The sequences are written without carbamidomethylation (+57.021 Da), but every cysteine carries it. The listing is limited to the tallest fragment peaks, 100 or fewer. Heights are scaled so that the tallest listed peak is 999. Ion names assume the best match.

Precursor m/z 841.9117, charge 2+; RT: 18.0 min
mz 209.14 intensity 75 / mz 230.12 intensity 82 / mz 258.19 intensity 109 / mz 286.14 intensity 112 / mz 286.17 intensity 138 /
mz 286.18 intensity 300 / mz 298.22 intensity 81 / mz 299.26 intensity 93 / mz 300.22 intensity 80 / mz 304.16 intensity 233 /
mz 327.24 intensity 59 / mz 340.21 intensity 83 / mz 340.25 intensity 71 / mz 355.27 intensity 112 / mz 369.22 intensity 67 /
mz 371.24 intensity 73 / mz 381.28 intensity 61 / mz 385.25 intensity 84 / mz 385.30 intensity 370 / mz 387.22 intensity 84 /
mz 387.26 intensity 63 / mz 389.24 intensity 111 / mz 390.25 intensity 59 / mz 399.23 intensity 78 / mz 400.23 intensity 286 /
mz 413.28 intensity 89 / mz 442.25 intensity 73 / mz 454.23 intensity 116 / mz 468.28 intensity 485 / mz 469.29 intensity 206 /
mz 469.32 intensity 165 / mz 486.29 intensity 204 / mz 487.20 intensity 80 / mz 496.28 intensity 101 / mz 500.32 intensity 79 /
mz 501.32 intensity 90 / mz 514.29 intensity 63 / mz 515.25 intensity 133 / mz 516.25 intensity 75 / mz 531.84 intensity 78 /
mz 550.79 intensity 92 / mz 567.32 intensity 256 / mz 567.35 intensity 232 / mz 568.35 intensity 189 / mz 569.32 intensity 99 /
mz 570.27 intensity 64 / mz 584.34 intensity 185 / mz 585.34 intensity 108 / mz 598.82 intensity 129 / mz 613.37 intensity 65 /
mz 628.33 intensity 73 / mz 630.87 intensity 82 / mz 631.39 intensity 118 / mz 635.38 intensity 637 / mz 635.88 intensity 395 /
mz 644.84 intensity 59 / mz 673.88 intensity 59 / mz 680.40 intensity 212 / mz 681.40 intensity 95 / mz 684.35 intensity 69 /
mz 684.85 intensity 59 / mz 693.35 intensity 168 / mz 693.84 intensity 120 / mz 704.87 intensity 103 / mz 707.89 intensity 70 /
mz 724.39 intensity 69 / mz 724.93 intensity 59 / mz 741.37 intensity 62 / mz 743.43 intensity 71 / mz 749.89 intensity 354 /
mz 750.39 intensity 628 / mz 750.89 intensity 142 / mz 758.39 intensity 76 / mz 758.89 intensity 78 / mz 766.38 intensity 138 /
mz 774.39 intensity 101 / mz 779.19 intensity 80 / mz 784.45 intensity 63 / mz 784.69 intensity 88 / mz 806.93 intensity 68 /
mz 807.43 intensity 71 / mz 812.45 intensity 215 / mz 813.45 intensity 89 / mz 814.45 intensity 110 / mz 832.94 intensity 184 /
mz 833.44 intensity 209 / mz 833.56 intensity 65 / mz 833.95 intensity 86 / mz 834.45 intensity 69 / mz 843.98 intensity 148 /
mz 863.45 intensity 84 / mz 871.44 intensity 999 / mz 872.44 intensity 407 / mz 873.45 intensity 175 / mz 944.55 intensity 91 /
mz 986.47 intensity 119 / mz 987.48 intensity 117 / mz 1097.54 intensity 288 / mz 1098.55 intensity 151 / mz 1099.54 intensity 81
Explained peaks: 385.30 = y3 +PLR, 500.32 = y4 +D, 774.39 = y6 +NC, 871.44 = y7 +P, 986.47 = y8 +D, 1099.54 = y9 +L, 693.35 = y12²⁺ +GND, 749.89 = y13²⁺ +I, 298.22 = b3 +ALI, 355.27 = b4 +G, 469.29 = b5 +N, 584.34 = b6 +D, 812.45 = b8 +LD, 567.32 = b6-NH3, 680.40 = b7-NH3, 327.24 = a4, 784.45 = a8, 832.94 = precursor-H2O²⁺, 681.40 = b7-NH3 13C, 813.45 = b8 13C, 872.44 = y7 13C
Best match: ALIGNDLDPNCDPLR (confidence 0.99)
Modified residues: only the fixed ones
Mass error: -0.3 ppm
Bonds covered: 10 of 14
From protein: Phospholipid-transporting ATPase accessory subunit CRF1 (YNR048W, P53740)
Organism: Saccharomyces cerevisiae

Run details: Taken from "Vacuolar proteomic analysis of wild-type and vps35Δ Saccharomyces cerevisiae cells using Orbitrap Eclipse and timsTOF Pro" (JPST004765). Sample origin: Saccharomyces cerevisiae. Vacuoles isolated from stationary-phase yeast cells; label-free LC-MS/MS acquired on Orbitrap Eclipse and timsTOF Pro for cross-validation. Conditions of this sample: strain: BY4741; material: isolated vacuoles; genotype: vps35 deletion; time: stationary phase. The protease here was trypsin. The fragment scans are low resolution (about ±0.5 m/z).